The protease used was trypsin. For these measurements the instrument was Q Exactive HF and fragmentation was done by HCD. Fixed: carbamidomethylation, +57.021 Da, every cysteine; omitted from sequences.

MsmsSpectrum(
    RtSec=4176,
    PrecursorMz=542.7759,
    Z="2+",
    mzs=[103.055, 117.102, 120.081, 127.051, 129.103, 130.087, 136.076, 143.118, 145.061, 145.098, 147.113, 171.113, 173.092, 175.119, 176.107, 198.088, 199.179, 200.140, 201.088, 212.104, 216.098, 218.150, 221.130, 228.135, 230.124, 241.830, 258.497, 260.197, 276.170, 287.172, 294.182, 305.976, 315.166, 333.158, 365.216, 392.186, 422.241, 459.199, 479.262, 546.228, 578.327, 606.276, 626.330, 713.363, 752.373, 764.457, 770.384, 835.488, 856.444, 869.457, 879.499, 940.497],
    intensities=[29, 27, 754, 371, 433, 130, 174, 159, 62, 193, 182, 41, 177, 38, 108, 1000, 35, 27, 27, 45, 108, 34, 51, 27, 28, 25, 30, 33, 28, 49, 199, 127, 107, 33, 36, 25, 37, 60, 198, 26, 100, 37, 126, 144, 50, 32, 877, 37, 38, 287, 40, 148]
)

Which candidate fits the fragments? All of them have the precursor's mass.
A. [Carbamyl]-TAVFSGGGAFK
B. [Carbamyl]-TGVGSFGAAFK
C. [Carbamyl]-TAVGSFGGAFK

C; [Carbamyl]-TAVGSFGGAFK. In terms of matched b and y ions, the counts are 11 for A, 5 for B and 13 for C.

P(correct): 0.90
Labelled peaks: imm. F 120.081, y1-H2O 129.103, y1-NH3 130.087, int(AV-CO) 143.118, b1 145.061, y1 147.113, int(AV) 171.113, b2-H2O 198.088, b2 216.098, int(AVG) 228.135, y2-H2O 276.170, a3 287.172, y2 294.182, b3 315.166, int(FGGA) 333.158, y3 365.216, y4 422.241, y5 479.262, y6 626.330, y7 713.363, y8-H2O 752.373, y8 770.384, y9 869.457, y10 940.497